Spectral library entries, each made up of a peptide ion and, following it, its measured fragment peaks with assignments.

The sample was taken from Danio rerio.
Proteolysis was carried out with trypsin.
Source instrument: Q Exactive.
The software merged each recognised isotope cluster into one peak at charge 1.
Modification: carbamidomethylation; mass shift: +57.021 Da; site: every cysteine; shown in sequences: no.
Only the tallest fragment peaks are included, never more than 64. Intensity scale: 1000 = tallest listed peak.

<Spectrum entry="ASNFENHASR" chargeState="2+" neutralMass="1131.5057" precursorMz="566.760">
<masses>100.076 101.071 102.055 110.072 115.087 120.081 128.070 129.102 130.086 131.082 133.076 136.076 143.081 147.113 152.070 158.092 159.076 165.066 173.129 174.055 175.119 181.060 183.076 187.071 199.071 201.123 202.131 204.134 226.119 234.123 234.144 243.095 245.138 255.110 258.144 261.156 262.151 272.171 273.119 302.197 308.171 314.131 322.187 333.185 377.145 388.205 401.212 470.245 470.701 487.725 488.220 531.243 536.727 549.247 557.765 558.247 584.289 713.334 714.325 860.398 957.418 974.435 1044.453 1131.522</masses>
<heights>40 68 61 106 72 133 68 275 111 72 56 66 114 238 49 54 114 66 52 76 309 48 173 62 52 53 44 51 41 57 56 308 49 48 54 55 99 63 100 111 45 99 358 137 101 79 584 70 48 87 69 157 84 124 64 44 277 206 96 295 91 52 71 1000</heights>
<ann>"" "" "immonium E" "immonium H" "" "immonium F" "" "" "" "a2" "" "" "" "" "" "y1-NH3" "b2" "" "" "" "y1" "" "" "" "" "" "" "" "" "" "" "" "" "b3-H2O" "" "" "y2" "" "b3" "" "" "" "" "y3" "" "" "" "y4" "b9-H2O^2" "y8^2" "" "y9^2" "" "" "" "prec-NH3^2" "y5" "y6" "" "y7" "y8-NH3" "y8" "y9-NH3" ""</ann>
</Spectrum>
Chance of being right: 99%

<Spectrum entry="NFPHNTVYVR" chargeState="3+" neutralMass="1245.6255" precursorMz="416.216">
<masses>101.071 102.055 110.072 120.081 123.117 129.066 129.102 130.065 130.086 136.076 143.118 147.113 159.113 166.061 169.097 173.128 175.087 175.119 183.112 183.149 185.164 186.124 187.107 189.159 197.092 197.128 200.139 201.124 205.098 213.033 213.159 214.118 215.139 216.123 217.097 228.134 234.123 235.119 235.143 242.149 257.160 258.143 274.188 275.171 302.244 315.201 323.681 343.162 388.254 437.251 503.281 531.324 569.337 603.326 616.368 637.367 646.358 713.380 730.406 731.409 751.408 888.469 898.445 985.522</masses>
<heights>130 118 349 522 127 90 454 120 274 400 88 392 200 106 194 138 150 272 133 78 134 79 73 102 127 84 161 178 107 153 75 251 82 1000 103 148 281 248 83 82 91 166 116 115 90 87 198 116 209 522 266 72 82 269 280 86 90 298 241 351 282 277 73 94</heights>
<ann>"" "" "immonium H" "immonium F" "" "" "" "" "" "immonium Y" "" "" "" "" "" "" "" "y1" "" "" "" "" "" "" "" "" "" "" "" "" "" "" "" "" "" "" "a2" "" "" "" "y2-NH3" "" "y2" "" "" "" "" "" "" "y3" "" "" "" "" "" "y5" "" "" "" "" "y6" "y7" "" "y8"</ann>
</Spectrum>
Chance of being right: 99%

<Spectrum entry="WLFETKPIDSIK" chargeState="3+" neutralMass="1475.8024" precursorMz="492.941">
<masses>104.053 110.072 115.087 119.049 120.081 129.102 130.065 130.086 132.081 136.076 147.113 159.091 170.060 173.128 183.149 185.165 187.088 187.107 187.144 200.143 201.123 209.153 211.181 217.133 226.180 230.150 232.113 233.165 239.175 244.166 245.128 246.181 249.123 255.149 257.140 272.176 277.117 283.145 285.134 300.169 326.171 347.231 359.266 402.217 413.201 462.254 508.274 510.227 526.260 645.869 672.392 696.334 747.420 800.482 901.546 902.525 1012.565 1030.562 1031.542 1091.454 1177.648 1204.537 1332.628 1459.786</masses>
<heights>91 452 39 53 708 1000 143 378 223 764 629 501 523 71 74 102 84 86 51 111 159 52 109 143 199 114 37 101 62 46 90 200 123 301 146 379 126 116 112 51 81 82 133 54 82 99 37 55 79 85 863 39 126 54 78 54 118 60 56 89 287 113 60 60</heights>
<ann>"" "" "" "" "immonium F" "y1-H2O" "" "y1-NH3" "" "" "y1" "immonium W" "" "" "" "" "" "" "" "" "" "" "" "" "" "" "" "" "" "" "" "" "" "" "" "a2" "" "" "" "b2" "internal PID" "y3" "" "" "internal PIDS" "y4" "b8^2" "" "" "y11^2" "y6" "" "" "y7" "y8" "" "y9-H2O" "y9" "" "" "y10" "" "" ""</ann>
</Spectrum>
Chance of being right: 99%